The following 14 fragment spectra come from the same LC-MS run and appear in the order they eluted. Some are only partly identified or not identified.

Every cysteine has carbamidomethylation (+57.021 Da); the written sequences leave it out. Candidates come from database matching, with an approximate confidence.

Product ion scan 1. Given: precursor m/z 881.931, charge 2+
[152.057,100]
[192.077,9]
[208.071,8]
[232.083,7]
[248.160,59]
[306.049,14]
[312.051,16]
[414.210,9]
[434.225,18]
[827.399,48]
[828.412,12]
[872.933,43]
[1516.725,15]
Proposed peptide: RQEAVAGDAAGTTTGETK
Certainty: 0.60
Peak identities: 248.160 -> y2, 414.210 -> b3, 434.225 -> y4, 827.399 -> b8, 872.933 -> precursor-H2O^2

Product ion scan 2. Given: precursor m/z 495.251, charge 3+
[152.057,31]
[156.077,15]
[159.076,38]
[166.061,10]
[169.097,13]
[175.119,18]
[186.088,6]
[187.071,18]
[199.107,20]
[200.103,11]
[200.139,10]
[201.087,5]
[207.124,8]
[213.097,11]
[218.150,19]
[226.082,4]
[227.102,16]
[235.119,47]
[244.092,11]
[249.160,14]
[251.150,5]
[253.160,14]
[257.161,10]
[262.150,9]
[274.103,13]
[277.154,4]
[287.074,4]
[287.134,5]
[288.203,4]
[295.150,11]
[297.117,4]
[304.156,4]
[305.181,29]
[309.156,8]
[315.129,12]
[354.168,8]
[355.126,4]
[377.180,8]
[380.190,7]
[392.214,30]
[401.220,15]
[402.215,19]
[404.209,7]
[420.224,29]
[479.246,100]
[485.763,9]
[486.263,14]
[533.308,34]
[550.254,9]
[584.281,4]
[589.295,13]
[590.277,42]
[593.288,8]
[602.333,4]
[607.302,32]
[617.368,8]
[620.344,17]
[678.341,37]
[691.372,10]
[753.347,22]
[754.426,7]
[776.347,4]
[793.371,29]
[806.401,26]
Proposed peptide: GAKYISADAQSSSAK
Certainty: 0.99
Peak identities: 159.076 -> int SA, 187.071 -> int AD, 200.103 -> int AQ, 200.139 -> y2-H2O, 218.150 -> y2, 249.160 -> int YI-CO, 257.161 -> b3, 274.103 -> int SAD, 277.154 -> int YI, 287.134 -> int AQS, 295.150 -> y6-H2O^2, 304.156 -> y6^2, 305.181 -> y3, 315.129 -> int DAQ, 392.214 -> y4, 402.215 -> b4-H2O, 420.224 -> b4, 479.246 -> y5, 533.308 -> b5, 589.295 -> y6-H2O, 602.333 -> b6-H2O, 607.302 -> y6, 620.344 -> b6, 678.341 -> y7, 691.372 -> b7, 776.347 -> y8-NH3, 793.371 -> y8, 806.401 -> b8

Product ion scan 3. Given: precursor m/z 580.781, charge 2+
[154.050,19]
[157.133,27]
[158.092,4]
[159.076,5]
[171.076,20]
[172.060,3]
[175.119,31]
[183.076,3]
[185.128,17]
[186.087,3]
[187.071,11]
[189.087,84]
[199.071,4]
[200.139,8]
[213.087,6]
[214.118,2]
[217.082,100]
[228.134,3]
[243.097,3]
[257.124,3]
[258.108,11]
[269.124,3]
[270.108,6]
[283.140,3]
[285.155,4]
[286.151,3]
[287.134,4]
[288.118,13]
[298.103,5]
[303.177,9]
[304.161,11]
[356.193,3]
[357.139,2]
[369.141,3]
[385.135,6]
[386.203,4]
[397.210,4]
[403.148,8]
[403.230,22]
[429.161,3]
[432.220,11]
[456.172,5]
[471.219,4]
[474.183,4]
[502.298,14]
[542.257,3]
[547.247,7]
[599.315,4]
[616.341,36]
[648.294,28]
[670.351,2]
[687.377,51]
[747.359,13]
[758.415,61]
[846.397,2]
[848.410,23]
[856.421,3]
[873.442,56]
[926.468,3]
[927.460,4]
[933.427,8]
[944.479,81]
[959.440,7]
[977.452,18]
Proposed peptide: SEADAANVVER
Certainty: 0.99
Peak identities: 158.092 -> y1-NH3, 159.076 -> int AD-CO, 175.119 -> y1, 186.087 -> int AN, 187.071 -> int AD, 189.087 -> a2, 199.071 -> b2-H2O, 214.118 -> int NV, 217.082 -> b2, 257.124 -> int AAN, 258.108 -> int ADA, 270.108 -> b3-H2O, 285.155 -> int ANV, 286.151 -> y2-H2O, 287.134 -> y2-NH3, 288.118 -> b3, 304.161 -> y2, 356.193 -> int AANV, 385.135 -> b4-H2O, 386.203 -> y3-NH3, 403.148 -> b4, 403.230 -> y3, 456.172 -> b5-H2O, 474.183 -> b5, 502.298 -> y4, 599.315 -> y5-NH3, 616.341 -> y5, 670.351 -> y6-NH3, 687.377 -> y6, 758.415 -> y7, 856.421 -> y8-NH3, 873.442 -> y8, 926.468 -> y9-H2O, 927.460 -> y9-NH3, 944.479 -> y9
Probable co-eluting peptide: ALETVTDEQR, 2+, precursor 581.29. Ions: 185.128 -> b2, 303.177 -> y2, 432.220 -> y3, 547.247 -> y4, 648.294 -> y5, 747.359 -> y6, 848.410 -> y7, 977.452 -> y8

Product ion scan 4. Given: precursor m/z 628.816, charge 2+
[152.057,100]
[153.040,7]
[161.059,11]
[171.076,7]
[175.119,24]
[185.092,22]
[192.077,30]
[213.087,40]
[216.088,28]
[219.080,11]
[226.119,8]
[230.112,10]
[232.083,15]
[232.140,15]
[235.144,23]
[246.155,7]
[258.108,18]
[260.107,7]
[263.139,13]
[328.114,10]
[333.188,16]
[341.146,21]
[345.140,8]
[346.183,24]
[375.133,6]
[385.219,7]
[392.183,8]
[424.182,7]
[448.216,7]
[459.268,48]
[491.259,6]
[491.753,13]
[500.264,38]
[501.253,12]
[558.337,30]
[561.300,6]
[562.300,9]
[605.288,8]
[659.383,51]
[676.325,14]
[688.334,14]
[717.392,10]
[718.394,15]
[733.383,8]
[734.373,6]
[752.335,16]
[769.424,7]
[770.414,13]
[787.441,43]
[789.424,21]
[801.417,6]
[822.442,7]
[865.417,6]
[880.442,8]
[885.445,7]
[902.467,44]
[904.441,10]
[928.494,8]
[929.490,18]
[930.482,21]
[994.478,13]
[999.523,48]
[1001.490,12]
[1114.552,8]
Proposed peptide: AADPDQTVLNGR
Certainty: 0.99
Peak identities: 175.119 -> y1, 185.092 -> int DP-CO, 213.087 -> int DP, 230.112 -> a3, 232.140 -> y2, 258.108 -> b3, 328.114 -> int DPD, 341.146 -> int PDQ, 345.140 -> int DQT, 346.183 -> y3, 385.219 -> y7-H2O^2, 459.268 -> y4, 491.259 -> y9-H2O^2, 491.753 -> y9-NH3^2, 500.264 -> y9^2, 558.337 -> y5, 659.383 -> y6, 769.424 -> y7-H2O, 770.414 -> y7-NH3, 787.441 -> y7, 885.445 -> y8-NH3, 902.467 -> y8, 999.523 -> y9, 1114.552 -> y10

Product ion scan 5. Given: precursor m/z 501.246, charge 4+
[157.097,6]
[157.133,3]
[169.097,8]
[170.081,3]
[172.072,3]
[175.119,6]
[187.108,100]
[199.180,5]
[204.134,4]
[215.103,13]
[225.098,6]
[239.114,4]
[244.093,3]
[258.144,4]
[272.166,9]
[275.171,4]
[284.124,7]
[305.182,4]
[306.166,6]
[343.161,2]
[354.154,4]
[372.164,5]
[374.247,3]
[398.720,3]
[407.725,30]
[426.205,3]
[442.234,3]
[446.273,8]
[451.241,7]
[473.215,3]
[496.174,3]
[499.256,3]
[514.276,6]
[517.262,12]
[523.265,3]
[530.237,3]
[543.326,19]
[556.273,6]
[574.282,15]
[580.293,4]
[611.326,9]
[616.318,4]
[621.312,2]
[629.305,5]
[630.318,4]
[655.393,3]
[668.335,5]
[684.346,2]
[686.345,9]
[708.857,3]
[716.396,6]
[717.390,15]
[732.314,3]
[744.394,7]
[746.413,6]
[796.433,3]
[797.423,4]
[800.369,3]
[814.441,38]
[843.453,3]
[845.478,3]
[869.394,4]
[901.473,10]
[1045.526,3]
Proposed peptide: DVFSHTGVNGSSPGDRIEK
Certainty: 0.90
Peak identities: 157.097 -> int GV, 172.072 -> int NG, 187.108 -> a2, 215.103 -> b2, 225.098 -> int SH, 239.114 -> int HT, 258.144 -> y2-H2O, 354.154 -> int FSH-H2O, 372.164 -> int FSH, 398.720 -> y7-H2O^2, 407.725 -> y7^2, 442.234 -> y8-H2O^2, 451.241 -> y8^2, 473.215 -> int FSHT, 523.265 -> y10^2, 580.293 -> y11^2, 621.312 -> y12-NH3^2, 668.335 -> int PGDRIE, 708.857 -> y14^2, 717.390 -> y6, 796.433 -> y7-H2O, 814.441 -> y7, 901.473 -> y8, 1045.526 -> y10

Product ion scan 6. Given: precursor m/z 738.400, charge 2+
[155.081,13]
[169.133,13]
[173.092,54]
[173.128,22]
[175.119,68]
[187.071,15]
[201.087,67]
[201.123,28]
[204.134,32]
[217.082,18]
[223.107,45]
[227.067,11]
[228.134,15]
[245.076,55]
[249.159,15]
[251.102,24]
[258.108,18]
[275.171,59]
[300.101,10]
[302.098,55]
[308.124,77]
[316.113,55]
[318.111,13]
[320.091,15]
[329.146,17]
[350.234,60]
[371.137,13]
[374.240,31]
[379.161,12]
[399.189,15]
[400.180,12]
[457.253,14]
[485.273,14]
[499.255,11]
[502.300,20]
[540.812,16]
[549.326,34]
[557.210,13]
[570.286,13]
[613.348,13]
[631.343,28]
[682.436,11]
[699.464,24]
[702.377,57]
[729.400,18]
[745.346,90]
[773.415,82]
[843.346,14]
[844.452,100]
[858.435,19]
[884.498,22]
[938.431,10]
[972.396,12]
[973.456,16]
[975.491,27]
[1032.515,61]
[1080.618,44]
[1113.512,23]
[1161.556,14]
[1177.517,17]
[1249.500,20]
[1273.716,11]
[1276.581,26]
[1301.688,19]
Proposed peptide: SYGAPVSDGRVVLR
Certainty: 0.90
Peak identities: 175.119 -> y1, 223.107 -> a2, 251.102 -> b2, 308.124 -> b3, 379.161 -> b4, 399.189 -> int PVSD, 540.812 -> y10-NH3^2, 549.326 -> y10^2, 613.348 -> y12^2, 682.436 -> y6-NH3, 699.464 -> y6, 729.400 -> precursor-H2O^2, 884.498 -> y8-NH3, 1080.618 -> y10-NH3, 1301.688 -> b13
Probable co-eluting peptide: AEDEGMAAAEQVAGK, 2+, precursor 738.83. Ions: 201.087 -> b2, 204.134 -> y2, 275.171 -> y3, 316.113 -> b3, 374.240 -> y4, 502.300 -> y5, 631.343 -> y6, 702.377 -> y7, 773.415 -> y8, 844.452 -> y9, 975.491 -> y10, 1032.515 -> y11, 1161.556 -> y12, 1276.581 -> y13

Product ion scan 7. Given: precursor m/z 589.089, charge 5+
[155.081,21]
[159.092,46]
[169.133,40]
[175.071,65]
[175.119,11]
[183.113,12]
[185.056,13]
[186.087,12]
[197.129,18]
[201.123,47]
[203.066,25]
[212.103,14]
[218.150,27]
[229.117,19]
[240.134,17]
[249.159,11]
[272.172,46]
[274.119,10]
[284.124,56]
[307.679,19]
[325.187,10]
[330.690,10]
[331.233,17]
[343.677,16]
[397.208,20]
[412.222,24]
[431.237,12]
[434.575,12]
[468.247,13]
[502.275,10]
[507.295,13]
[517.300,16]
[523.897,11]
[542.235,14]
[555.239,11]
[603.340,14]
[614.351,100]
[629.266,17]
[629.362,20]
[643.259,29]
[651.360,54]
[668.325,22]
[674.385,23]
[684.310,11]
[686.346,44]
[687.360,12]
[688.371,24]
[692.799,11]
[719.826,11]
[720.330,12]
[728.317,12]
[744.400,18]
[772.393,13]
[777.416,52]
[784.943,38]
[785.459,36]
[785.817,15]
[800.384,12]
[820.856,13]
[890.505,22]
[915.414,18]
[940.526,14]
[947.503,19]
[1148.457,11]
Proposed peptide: DSGDYKDHVMHVANAPGEKIYPGELAK
Certainty: 0.99
Peak identities: 175.071 -> a2, 185.056 -> b2-H2O, 201.123 -> y2-NH3, 203.066 -> b2, 218.150 -> y2, 284.124 -> int PGE, 307.679 -> y6^2, 331.233 -> y3, 397.208 -> int PGEL, 412.222 -> int PGEK, 434.575 -> y12^3, 468.247 -> int PGELA, 517.300 -> y5, 523.897 -> b14^3, 614.351 -> y6, 643.259 -> b11^2, 651.360 -> y12^2, 688.371 -> int PGEKIY, 692.799 -> b12^2, 728.317 -> b13^2, 777.416 -> y7, 820.856 -> b15^2, 890.505 -> y8, 1148.457 -> b10

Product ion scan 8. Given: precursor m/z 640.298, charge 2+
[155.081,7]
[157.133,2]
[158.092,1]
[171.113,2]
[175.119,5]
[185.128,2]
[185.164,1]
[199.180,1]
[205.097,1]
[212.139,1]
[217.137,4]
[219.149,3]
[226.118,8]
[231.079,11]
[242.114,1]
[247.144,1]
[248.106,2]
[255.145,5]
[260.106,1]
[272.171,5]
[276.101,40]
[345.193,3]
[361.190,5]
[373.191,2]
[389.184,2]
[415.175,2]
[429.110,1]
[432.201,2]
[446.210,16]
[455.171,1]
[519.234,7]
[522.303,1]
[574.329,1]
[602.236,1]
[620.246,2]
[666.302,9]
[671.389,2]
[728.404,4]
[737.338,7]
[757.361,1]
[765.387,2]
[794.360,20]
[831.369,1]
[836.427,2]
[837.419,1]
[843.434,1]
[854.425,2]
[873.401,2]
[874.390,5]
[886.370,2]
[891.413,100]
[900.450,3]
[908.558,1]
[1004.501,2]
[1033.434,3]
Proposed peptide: SGMIPGAFSCPR
Certainty: 0.99
Peak identities: 155.081 -> int PG, 158.092 -> y1-NH3, 175.119 -> y1, 226.118 -> int PGA, 248.106 -> a3, 255.145 -> y2-NH3, 272.171 -> y2, 276.101 -> b3, 361.190 -> a4, 389.184 -> b4, 415.175 -> y3-NH3, 432.201 -> y3, 446.210 -> y8^2, 519.234 -> y4, 620.246 -> int PGAFSC, 666.302 -> y5, 737.338 -> y6, 794.360 -> y7, 873.401 -> y8-H2O, 874.390 -> y8-NH3, 891.413 -> y8, 1004.501 -> y9
Probable co-eluting peptide: IGAPVKGATLIGDGPSALQR, 3+, precursor 641.03. Ions: 171.113 -> b2, 574.329 -> y5, 728.404 -> y7, 843.434 -> y8, 900.450 -> y9, 908.558 -> b10

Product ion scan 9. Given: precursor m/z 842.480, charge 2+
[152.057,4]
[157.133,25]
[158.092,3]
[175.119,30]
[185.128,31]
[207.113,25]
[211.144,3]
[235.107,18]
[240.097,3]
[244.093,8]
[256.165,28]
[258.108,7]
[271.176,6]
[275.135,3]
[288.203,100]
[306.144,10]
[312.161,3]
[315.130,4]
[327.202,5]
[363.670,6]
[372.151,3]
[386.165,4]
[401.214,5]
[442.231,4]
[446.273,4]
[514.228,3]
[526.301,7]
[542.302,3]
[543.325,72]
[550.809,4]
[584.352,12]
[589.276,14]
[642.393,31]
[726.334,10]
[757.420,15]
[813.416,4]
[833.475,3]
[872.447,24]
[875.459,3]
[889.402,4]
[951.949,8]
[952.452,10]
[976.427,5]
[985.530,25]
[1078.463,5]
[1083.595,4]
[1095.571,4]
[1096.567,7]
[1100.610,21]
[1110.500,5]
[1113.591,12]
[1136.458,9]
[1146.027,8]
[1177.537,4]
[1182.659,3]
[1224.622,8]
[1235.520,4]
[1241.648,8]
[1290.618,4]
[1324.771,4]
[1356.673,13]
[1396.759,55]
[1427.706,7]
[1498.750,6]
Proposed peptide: AIATARPPAYAVVDLR
Certainty: 0.90
Peak identities: 157.133 -> a2, 158.092 -> y1-NH3, 175.119 -> y1, 185.128 -> b2, 207.113 -> int AY-CO, 235.107 -> int AY, 256.165 -> b3, 271.176 -> y2-NH3, 288.203 -> y2, 306.144 -> int AYA, 542.302 -> b11^2, 550.809 -> y10^2, 584.352 -> b6, 833.475 -> precursor-H2O^2, 1083.595 -> b11, 1100.610 -> y10, 1182.659 -> b12, 1396.759 -> b14

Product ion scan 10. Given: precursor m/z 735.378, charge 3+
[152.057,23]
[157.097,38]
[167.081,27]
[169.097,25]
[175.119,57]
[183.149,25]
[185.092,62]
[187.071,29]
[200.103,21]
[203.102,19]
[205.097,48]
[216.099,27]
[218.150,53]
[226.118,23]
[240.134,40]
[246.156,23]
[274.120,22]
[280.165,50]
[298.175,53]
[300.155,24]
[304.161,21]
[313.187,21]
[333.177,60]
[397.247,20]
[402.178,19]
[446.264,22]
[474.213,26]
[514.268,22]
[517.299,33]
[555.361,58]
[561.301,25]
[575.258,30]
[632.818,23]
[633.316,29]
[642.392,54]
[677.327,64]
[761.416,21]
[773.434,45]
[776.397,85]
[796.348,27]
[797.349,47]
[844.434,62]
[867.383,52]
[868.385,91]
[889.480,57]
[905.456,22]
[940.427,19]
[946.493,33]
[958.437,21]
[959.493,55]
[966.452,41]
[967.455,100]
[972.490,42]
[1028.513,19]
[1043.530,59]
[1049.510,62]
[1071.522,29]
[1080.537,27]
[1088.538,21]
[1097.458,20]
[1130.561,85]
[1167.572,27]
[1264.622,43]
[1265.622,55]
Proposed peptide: QALPIHQAADAEGEMSPLVAR
Certainty: 0.90
Peak identities: 175.119 -> y1, 200.103 -> b2, 246.156 -> y2, 313.187 -> b3, 514.268 -> b10-H2O^2, 555.361 -> y5, 642.392 -> y6, 773.434 -> y7, 959.493 -> y9, 1028.513 -> b10-NH3, 1071.522 -> y10-NH3, 1088.538 -> y10
Probable co-eluting peptide: DALEAGAPILCDAR, 2+, precursor 736.36. Ions: 187.071 -> b2, 300.155 -> b3, 844.434 -> y7, 972.490 -> y9, 1043.530 -> y10

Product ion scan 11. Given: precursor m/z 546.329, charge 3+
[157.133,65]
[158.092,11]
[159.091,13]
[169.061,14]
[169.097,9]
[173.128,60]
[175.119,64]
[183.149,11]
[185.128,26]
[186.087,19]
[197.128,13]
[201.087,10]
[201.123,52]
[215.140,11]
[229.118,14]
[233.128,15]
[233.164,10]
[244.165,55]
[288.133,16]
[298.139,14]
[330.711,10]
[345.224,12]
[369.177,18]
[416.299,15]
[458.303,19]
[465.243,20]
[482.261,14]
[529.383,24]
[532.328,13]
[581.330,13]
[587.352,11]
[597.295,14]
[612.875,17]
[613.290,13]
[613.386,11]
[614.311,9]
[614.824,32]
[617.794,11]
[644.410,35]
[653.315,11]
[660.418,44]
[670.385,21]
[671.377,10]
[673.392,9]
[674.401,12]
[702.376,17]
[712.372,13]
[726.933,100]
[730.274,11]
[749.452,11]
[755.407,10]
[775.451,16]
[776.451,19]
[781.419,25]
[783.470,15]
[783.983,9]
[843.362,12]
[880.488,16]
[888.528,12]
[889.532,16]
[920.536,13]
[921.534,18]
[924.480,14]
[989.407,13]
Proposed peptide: ALLDRPDVIDLLKR
Certainty: 0.99
Peak identities: 157.133 -> a2, 158.092 -> y1-NH3, 175.119 -> y1, 185.128 -> b2, 416.299 -> y3, 529.383 -> y4, 612.875 -> y10^2, 644.410 -> y5, 670.385 -> y11^2, 726.933 -> y12^2, 781.419 -> b7, 783.470 -> y13^2, 880.488 -> b8

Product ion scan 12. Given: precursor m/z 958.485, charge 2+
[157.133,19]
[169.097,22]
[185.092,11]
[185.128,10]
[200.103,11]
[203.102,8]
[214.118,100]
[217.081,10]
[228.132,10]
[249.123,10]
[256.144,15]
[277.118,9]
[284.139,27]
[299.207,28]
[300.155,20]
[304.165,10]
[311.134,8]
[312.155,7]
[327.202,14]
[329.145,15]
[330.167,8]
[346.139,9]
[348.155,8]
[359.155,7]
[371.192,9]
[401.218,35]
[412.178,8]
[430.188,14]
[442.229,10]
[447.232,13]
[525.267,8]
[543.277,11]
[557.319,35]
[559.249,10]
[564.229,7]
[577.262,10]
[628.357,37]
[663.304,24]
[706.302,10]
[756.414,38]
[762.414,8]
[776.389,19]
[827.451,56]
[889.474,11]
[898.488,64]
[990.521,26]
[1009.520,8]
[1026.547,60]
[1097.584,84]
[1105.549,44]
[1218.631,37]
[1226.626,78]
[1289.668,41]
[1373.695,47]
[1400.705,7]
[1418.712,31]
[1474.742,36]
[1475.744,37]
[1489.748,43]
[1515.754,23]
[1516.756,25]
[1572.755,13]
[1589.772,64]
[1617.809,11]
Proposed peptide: AAAIDTFEAQAAQARPWV
Certainty: 0.99
Peak identities: 157.133 -> int AI-CO, 185.128 -> int AI, 200.103 -> int AQ, 214.118 -> b3, 217.081 -> int DT, 249.123 -> int TF, 256.144 -> int PW-CO, 277.118 -> int FE, 284.139 -> int PW, 299.207 -> a4, 300.155 -> int AID, 304.165 -> y2, 311.134 -> int EAQ-H2O, 312.155 -> int IDT-H2O, 327.202 -> b4, 329.145 -> int EAQ, 330.167 -> int IDT, 348.155 -> int FEA, 371.192 -> int AAID, 401.218 -> y3, 442.229 -> b5, 525.267 -> b6-H2O, 543.277 -> b6, 557.319 -> y4, 628.357 -> y5, 756.414 -> y6, 827.451 -> y7, 898.488 -> y8, 1009.520 -> y9-NH3, 1026.547 -> y9, 1097.584 -> y10, 1226.626 -> y11, 1373.695 -> y12, 1474.742 -> y13, 1475.744 -> y13 13C, 1515.754 -> b15, 1516.756 -> b15 13C, 1572.755 -> y14-NH3, 1589.772 -> y14

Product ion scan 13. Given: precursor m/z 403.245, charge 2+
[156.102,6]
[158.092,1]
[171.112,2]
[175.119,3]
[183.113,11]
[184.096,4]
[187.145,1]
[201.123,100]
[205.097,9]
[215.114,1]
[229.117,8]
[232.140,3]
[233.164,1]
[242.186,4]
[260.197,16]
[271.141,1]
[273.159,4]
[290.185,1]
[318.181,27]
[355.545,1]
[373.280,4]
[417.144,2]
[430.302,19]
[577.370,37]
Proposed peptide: DLFGLLK
Certainty: 0.99
Peak identities: 171.112 -> int GL, 201.123 -> a2, 205.097 -> int FG, 229.117 -> b2, 242.186 -> y2-H2O, 260.197 -> y2, 318.181 -> int LFG, 373.280 -> y3, 430.302 -> y4, 577.370 -> y5

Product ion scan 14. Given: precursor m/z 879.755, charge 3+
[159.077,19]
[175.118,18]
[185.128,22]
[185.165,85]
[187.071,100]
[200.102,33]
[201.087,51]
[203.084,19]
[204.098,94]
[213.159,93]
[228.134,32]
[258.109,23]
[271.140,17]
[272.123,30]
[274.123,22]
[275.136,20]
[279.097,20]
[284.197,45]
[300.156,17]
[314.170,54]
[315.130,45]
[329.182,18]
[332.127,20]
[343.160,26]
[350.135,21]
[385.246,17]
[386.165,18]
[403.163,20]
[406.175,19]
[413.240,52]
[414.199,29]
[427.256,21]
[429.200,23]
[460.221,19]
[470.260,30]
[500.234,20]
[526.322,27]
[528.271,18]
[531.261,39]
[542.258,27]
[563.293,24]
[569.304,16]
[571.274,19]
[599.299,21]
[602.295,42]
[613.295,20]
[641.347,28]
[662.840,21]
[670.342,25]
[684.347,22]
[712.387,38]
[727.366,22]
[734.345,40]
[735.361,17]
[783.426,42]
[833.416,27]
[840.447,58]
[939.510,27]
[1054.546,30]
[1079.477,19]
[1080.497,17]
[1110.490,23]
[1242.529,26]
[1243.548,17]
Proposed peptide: VLAELDAAGVDAQAAYDMVKAEMAAN
Certainty: 0.99
Peak identities: 185.128 -> int LA, 185.165 -> a2, 187.071 -> y2-NH3, 200.102 -> int AQ, 201.087 -> int AE, 203.084 -> int MA, 204.098 -> y2, 213.159 -> b2, 228.134 -> int AGV, 258.109 -> y3-NH3, 271.140 -> int AQA, 272.123 -> int GVD, 274.123 -> int MAA, 275.136 -> y3, 279.097 -> int YD, 284.197 -> b3, 300.156 -> int LDA, 314.170 -> int LAE, 315.130 -> int DAQ, 329.182 -> int KAE, 332.127 -> int AEM, 343.160 -> int AGVD, 350.135 -> int AYD, 385.246 -> a4, 386.165 -> int DAQA, 403.163 -> int AEMA, 406.175 -> y4, 413.240 -> b4, 414.199 -> int VDAQ, 427.256 -> int LAEL, 429.200 -> int AELD, 460.221 -> int KAEM, 526.322 -> b5, 641.347 -> b6, 712.387 -> b7, 734.345 -> y7, 783.426 -> b8, 833.416 -> y8, 840.447 -> b9, 939.510 -> b10, 1054.546 -> b11, 1079.477 -> y10, 1242.529 -> y11

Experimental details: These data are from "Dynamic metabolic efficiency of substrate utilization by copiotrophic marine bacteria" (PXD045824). The study covers Alteromonas macleodii and Ruegeria pomeroyi DSS-3. Protein extracts, tryptic digest; trap and C18 Reprosil-Gold nanoLC column, 190 min formic acid/acetonitrile gradient; Orbitrap Fusion, orbitrap MS1 at 240000 resolution, data-dependent ion-trap MS/MS, label-free. Conditions of this sample: strain: DSS-3; material: cells; medium: glucose + acetate. Proteins were digested with trypsin. MS instrument: Orbitrap Fusion.